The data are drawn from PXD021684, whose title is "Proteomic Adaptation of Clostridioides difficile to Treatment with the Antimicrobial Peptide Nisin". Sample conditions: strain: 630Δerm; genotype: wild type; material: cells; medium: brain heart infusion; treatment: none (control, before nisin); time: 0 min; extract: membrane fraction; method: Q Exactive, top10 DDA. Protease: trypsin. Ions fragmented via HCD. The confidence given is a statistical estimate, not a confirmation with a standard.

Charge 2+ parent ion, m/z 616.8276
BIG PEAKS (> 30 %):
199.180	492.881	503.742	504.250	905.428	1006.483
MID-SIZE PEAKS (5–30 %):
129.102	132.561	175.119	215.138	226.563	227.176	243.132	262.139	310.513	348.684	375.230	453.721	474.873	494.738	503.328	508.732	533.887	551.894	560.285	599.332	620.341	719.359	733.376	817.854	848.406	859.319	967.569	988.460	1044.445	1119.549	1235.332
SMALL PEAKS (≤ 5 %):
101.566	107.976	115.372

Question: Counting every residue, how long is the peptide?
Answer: The peptide has 11 residues.

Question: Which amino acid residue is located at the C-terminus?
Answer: Arginine (R).

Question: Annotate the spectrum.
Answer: y1 = 175.119 | a2 = 199.180 | internal LT = 215.138 | b2 = 227.176 | y3 = 375.230 | y9-H2O++ = 494.738 | y4 = 503.328 | y9++ = 503.742 | y10++ = 560.285 | y6 = 733.376 | y7 = 848.406 | y8 = 905.428 | y9-H2O = 988.460 | y9 = 1006.483 | y10 = 1119.549

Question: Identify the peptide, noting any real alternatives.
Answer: ILTGDN(+0.98)DKVTR (probable)

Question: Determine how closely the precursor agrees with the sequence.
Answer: The calculated m/z is 616.8277, so the error is -0.1 ppm.

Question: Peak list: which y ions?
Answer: y1, y3, y4, y6, y7, y8, y9 and y10.

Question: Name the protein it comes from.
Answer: Magnesium-transporting ATPase, P-type 1 (mgtA, Q180M0), residues 566 to 576.

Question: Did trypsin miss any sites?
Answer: It contains 1, located after K8.